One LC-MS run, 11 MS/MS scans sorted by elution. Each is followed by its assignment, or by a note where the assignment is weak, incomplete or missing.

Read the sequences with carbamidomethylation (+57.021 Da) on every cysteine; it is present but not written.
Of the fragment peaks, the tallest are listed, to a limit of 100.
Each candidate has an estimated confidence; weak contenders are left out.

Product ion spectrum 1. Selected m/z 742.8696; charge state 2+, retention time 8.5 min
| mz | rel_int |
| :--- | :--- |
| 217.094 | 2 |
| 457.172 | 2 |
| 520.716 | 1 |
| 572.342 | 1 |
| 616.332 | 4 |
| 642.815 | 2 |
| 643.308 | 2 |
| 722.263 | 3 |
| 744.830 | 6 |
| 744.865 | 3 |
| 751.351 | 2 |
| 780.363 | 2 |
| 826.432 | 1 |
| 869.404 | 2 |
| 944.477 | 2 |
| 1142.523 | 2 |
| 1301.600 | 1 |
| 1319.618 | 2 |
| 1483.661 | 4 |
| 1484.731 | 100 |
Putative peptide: unknown

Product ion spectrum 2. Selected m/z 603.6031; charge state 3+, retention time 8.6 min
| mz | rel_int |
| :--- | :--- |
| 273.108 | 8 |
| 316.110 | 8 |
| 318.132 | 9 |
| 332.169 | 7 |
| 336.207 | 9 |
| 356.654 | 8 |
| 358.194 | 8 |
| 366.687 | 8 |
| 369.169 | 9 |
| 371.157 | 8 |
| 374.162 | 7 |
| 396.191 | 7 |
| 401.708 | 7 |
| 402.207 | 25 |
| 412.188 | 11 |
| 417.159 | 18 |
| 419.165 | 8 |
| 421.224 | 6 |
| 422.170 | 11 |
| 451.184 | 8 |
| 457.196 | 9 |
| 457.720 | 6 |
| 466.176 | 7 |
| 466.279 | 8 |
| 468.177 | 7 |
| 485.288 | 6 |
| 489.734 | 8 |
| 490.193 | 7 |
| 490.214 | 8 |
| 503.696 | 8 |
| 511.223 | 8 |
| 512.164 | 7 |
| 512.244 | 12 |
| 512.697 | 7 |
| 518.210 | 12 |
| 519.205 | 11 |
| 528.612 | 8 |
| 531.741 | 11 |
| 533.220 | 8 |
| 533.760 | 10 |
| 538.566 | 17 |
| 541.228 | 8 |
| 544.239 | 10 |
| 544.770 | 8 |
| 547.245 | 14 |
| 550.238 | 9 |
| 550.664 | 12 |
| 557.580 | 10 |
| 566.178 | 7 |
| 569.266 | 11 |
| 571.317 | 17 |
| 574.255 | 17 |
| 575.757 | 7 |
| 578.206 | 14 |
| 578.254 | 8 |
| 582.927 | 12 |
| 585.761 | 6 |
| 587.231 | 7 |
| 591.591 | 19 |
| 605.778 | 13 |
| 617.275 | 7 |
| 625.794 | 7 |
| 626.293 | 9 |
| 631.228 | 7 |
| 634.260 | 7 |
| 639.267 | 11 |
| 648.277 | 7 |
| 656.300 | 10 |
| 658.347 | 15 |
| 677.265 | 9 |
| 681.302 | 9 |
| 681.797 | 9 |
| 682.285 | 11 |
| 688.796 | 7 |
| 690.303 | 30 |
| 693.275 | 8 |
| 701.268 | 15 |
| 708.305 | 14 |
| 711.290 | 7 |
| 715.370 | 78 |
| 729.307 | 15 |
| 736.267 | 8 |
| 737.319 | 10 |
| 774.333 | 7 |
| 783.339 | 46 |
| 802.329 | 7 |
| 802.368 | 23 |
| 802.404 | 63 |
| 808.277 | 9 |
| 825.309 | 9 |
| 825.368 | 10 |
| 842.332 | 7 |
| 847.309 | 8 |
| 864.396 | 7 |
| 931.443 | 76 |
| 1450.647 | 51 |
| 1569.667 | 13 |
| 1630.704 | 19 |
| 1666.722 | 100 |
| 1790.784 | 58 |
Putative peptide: no reliable match

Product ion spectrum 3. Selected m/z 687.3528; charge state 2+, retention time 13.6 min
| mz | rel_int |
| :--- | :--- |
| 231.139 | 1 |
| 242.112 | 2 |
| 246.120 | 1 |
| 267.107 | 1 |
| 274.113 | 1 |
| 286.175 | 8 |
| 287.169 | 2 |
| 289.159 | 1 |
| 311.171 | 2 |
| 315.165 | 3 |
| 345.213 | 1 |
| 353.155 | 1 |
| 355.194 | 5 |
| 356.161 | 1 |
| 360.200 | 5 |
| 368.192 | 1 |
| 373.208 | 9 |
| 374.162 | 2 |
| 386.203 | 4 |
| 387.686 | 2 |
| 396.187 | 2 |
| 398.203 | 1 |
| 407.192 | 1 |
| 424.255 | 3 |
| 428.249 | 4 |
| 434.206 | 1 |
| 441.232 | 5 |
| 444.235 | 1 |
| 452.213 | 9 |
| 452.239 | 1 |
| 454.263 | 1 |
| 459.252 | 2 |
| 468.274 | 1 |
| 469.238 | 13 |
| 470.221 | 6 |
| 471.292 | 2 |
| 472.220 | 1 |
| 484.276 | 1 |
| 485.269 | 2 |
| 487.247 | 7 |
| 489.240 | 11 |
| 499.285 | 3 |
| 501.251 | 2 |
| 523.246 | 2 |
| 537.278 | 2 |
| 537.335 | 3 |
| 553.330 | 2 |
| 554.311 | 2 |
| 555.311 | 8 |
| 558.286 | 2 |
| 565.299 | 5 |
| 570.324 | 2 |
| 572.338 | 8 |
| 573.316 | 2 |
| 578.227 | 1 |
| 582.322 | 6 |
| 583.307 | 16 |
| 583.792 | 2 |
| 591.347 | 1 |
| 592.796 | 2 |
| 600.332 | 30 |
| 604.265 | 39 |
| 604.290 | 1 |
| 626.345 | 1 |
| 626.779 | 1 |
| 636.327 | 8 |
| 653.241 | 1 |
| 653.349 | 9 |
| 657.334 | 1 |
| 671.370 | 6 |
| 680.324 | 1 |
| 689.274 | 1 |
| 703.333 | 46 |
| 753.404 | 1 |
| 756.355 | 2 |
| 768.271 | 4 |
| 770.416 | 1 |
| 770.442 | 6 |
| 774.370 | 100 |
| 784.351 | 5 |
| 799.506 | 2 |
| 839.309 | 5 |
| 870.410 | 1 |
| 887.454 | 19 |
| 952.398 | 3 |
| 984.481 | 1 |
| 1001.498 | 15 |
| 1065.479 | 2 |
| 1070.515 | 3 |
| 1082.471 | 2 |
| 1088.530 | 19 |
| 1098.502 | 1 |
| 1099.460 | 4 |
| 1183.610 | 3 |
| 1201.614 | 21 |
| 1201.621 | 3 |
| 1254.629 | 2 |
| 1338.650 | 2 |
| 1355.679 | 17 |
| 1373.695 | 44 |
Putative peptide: unidentified

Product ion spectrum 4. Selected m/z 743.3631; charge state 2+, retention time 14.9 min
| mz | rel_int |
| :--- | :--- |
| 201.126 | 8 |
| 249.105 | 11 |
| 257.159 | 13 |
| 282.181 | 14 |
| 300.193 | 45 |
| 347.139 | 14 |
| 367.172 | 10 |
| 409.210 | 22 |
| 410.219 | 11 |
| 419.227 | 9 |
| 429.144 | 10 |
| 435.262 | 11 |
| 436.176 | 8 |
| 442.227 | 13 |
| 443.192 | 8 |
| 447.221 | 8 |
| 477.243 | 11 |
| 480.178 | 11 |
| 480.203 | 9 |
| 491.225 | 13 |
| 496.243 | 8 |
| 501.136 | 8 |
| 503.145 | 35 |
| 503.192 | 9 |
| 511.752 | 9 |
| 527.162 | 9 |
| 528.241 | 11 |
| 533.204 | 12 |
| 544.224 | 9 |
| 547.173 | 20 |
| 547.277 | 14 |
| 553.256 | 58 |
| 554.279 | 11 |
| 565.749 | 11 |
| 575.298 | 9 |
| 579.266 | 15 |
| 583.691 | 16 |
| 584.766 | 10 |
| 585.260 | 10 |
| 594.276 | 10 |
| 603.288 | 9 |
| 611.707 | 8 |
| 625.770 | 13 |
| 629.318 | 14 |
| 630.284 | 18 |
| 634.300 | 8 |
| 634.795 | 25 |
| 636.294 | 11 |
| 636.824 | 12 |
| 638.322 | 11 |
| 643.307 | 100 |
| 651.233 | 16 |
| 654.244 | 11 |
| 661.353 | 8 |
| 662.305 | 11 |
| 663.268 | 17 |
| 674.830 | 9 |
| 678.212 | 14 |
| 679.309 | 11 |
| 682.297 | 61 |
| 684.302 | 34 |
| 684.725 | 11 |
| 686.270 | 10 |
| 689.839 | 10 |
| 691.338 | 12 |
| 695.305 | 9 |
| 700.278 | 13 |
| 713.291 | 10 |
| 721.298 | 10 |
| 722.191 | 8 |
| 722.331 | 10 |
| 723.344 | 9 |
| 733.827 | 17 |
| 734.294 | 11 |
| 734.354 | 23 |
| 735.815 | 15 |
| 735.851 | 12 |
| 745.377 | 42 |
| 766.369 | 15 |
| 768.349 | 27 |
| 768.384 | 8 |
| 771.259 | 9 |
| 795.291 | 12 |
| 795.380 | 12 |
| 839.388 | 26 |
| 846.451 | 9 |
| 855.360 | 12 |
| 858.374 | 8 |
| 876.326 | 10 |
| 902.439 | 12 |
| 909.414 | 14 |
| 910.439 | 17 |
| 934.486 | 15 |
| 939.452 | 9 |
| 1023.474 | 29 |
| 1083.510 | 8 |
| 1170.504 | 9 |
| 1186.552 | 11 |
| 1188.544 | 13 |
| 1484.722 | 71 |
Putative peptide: unassigned

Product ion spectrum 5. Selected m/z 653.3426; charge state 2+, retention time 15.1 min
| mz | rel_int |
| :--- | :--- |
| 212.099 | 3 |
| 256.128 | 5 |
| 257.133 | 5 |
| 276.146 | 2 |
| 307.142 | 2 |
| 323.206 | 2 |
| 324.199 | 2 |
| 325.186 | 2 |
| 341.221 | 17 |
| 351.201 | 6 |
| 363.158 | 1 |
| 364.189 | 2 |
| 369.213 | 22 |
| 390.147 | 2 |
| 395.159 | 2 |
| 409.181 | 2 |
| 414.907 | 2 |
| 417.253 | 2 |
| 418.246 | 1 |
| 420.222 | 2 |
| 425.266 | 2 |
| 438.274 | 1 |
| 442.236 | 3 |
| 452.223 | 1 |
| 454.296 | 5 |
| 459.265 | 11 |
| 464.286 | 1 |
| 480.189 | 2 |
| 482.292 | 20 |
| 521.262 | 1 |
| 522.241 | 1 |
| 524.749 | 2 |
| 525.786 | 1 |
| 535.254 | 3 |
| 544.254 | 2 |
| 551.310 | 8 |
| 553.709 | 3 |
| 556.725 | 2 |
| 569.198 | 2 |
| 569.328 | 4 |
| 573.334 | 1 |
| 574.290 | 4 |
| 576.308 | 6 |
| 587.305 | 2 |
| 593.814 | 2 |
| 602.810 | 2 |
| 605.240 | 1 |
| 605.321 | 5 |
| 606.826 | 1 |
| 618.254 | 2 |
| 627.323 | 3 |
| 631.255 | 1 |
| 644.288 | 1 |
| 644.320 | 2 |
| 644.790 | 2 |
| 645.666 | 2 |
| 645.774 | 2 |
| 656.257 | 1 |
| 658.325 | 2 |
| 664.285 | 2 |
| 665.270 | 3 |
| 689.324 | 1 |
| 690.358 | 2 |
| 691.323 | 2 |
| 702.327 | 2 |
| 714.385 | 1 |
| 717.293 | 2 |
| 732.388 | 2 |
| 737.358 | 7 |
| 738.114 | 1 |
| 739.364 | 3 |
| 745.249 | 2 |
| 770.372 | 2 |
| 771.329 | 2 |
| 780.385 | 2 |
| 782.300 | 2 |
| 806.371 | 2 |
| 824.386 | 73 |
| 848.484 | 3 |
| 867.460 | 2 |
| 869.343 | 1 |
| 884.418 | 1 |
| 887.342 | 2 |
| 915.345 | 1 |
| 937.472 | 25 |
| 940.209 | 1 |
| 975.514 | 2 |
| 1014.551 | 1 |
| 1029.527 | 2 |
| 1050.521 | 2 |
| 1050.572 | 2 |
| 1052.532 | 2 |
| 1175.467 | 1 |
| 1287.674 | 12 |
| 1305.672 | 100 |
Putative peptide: no peptide assigned

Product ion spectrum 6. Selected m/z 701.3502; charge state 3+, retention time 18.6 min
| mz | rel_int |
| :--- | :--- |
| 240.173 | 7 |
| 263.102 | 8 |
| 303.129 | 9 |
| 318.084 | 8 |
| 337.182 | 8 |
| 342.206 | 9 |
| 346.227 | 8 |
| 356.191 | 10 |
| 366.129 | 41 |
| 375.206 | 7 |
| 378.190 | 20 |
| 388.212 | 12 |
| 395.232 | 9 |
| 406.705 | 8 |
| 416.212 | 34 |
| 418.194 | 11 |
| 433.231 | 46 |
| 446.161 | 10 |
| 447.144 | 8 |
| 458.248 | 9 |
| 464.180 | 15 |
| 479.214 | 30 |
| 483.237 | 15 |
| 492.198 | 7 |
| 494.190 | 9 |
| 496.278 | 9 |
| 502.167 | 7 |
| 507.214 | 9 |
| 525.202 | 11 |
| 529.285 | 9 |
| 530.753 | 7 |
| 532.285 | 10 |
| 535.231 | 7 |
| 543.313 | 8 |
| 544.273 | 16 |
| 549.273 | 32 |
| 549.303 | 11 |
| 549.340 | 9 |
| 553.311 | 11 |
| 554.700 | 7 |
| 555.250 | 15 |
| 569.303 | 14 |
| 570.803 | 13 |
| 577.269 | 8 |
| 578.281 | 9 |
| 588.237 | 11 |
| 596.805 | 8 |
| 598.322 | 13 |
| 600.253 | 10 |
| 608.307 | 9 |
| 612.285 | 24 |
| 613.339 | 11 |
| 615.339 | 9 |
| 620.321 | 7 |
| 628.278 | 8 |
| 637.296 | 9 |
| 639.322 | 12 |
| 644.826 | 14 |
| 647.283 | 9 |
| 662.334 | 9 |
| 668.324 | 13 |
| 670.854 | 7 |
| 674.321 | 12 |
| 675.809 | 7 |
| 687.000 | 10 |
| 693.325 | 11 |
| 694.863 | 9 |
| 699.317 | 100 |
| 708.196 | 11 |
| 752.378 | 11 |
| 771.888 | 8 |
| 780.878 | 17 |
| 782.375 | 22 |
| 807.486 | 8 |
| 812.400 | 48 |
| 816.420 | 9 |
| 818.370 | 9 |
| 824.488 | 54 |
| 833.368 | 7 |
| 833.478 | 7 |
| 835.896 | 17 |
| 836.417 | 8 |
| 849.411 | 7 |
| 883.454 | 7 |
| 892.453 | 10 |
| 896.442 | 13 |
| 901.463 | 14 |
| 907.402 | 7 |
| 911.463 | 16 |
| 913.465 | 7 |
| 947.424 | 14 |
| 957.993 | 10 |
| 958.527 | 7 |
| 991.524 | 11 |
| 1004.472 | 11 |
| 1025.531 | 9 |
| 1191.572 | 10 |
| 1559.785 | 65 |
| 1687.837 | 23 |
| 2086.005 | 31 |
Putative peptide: unknown

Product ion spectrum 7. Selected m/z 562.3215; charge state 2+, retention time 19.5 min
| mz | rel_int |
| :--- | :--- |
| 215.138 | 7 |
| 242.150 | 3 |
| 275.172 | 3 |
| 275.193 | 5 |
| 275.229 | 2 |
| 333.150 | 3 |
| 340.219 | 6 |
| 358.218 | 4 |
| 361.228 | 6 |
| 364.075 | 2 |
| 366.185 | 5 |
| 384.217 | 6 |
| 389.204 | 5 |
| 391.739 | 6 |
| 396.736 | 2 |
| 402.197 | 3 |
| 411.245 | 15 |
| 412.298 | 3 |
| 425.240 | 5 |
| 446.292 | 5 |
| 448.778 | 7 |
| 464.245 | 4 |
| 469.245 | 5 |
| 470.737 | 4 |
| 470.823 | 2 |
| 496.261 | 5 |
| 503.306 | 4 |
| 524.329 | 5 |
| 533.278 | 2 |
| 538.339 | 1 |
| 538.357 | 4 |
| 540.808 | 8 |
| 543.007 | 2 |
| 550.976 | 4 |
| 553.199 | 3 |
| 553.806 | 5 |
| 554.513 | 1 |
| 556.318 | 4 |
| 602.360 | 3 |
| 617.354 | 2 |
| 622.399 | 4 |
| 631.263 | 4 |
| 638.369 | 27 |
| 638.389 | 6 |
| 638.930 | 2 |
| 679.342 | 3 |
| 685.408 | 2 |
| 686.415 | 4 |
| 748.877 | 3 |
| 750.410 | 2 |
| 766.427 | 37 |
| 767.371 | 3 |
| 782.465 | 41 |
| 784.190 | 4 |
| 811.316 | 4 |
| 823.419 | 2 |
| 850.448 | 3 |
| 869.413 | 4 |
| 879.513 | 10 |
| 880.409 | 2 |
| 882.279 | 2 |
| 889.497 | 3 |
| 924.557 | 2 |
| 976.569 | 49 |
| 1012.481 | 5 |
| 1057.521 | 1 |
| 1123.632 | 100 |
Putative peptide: none found

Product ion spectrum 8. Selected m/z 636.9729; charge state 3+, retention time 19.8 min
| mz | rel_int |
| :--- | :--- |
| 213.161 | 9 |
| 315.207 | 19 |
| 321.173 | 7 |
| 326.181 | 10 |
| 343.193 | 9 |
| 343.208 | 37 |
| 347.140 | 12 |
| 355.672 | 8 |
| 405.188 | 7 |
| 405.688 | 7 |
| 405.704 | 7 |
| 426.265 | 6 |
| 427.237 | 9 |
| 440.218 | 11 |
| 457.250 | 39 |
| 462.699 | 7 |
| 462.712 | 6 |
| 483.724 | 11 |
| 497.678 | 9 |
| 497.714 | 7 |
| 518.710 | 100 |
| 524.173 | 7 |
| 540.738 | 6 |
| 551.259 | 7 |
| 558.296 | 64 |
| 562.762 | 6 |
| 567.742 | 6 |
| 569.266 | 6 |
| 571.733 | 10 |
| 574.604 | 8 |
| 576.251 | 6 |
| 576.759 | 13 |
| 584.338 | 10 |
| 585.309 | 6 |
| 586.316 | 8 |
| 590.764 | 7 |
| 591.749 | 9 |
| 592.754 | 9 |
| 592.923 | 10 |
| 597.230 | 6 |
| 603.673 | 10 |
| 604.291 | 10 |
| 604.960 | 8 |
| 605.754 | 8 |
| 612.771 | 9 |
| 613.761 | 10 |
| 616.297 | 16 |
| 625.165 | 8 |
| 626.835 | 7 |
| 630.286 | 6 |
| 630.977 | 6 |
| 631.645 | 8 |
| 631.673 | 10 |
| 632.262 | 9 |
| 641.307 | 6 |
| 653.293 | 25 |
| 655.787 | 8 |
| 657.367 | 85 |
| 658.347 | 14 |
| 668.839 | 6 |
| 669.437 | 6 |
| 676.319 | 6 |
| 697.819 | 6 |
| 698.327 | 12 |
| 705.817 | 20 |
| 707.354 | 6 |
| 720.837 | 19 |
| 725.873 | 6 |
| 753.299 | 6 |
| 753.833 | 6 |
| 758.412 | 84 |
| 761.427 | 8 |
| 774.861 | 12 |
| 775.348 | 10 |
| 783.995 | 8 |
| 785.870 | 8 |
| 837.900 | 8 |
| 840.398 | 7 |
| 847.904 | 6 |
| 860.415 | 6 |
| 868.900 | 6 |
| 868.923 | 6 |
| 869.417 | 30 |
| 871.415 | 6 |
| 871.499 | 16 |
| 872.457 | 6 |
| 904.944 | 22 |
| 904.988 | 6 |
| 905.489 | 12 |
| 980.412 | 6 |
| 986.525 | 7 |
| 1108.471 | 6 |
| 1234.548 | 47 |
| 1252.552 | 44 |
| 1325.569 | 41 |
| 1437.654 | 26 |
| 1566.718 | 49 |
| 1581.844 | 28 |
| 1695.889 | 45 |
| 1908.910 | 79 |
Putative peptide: unidentified

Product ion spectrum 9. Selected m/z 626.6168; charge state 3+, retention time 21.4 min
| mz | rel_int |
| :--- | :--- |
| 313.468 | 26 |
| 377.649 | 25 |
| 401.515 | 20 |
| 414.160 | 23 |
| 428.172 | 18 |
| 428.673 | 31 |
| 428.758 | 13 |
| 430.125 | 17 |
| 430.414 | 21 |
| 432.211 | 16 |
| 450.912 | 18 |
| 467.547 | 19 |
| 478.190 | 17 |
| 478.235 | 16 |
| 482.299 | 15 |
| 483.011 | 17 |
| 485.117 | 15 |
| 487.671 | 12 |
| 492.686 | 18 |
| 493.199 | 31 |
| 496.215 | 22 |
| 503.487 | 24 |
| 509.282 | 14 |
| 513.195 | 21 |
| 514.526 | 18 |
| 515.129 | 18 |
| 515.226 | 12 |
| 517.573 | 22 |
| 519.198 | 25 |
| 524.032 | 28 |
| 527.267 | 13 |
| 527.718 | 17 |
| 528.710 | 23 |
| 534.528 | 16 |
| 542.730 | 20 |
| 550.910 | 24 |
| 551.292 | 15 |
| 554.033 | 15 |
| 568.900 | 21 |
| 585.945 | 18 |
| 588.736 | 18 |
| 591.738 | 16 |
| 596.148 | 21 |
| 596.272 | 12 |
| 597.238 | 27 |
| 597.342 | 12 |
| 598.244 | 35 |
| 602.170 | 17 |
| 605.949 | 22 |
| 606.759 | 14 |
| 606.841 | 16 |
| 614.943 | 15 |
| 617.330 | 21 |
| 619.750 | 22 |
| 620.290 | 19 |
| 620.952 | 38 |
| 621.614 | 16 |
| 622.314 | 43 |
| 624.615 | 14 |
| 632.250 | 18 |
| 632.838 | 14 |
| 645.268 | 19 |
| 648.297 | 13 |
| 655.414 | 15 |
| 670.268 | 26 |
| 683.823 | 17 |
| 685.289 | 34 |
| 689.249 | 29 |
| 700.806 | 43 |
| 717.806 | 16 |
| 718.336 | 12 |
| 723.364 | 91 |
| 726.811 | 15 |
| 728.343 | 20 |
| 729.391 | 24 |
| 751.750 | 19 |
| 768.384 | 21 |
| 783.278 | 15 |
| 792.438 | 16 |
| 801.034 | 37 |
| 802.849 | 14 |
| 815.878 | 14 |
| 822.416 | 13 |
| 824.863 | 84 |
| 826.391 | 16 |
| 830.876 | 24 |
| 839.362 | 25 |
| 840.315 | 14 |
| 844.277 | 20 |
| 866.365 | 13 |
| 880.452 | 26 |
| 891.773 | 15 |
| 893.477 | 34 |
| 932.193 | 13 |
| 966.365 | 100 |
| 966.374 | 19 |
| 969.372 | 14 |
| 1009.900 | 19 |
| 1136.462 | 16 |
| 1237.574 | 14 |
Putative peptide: none found

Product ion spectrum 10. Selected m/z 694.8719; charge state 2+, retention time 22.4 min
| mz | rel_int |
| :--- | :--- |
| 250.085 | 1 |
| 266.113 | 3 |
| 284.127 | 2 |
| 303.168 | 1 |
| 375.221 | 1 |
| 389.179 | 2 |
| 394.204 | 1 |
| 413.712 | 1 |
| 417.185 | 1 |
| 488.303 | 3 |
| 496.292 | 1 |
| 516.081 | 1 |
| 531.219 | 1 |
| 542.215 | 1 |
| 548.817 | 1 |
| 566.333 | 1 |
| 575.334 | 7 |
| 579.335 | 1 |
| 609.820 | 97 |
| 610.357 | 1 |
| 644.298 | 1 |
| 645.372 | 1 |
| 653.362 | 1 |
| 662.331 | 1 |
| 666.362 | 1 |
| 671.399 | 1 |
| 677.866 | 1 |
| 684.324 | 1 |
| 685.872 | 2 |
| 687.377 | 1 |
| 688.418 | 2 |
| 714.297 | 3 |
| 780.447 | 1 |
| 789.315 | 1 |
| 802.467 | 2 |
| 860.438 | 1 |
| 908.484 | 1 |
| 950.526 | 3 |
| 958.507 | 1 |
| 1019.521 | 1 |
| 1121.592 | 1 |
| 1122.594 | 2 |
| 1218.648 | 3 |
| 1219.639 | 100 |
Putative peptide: no peptide assigned

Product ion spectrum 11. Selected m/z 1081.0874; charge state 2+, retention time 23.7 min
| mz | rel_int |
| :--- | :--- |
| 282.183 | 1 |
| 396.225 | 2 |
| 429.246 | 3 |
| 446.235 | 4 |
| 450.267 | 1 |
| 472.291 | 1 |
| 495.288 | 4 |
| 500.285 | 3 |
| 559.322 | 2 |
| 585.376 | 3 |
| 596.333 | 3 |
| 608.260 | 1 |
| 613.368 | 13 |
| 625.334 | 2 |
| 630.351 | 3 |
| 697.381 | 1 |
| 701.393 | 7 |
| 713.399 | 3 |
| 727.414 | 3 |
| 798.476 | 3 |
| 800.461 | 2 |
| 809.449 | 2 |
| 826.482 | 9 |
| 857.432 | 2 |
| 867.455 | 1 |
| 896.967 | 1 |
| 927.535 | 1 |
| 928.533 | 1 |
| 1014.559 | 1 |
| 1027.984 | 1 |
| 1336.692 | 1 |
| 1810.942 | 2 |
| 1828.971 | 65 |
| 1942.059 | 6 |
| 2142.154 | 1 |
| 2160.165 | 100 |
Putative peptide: none found

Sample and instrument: The sample was taken from Saccharomyces cerevisiae. Isolated vacuoles digested with the iST kit; label-free DDA-PASEF on a timsTOF Pro; searched against UniProt yeast with PEAKS Studio X at 1% FDR. Sample conditions: strain: BY4741; material: isolated vacuoles; genotype: vps35 deletion; time: stationary phase. Digestion protease: trypsin. Source instrument: timsTOF Pro.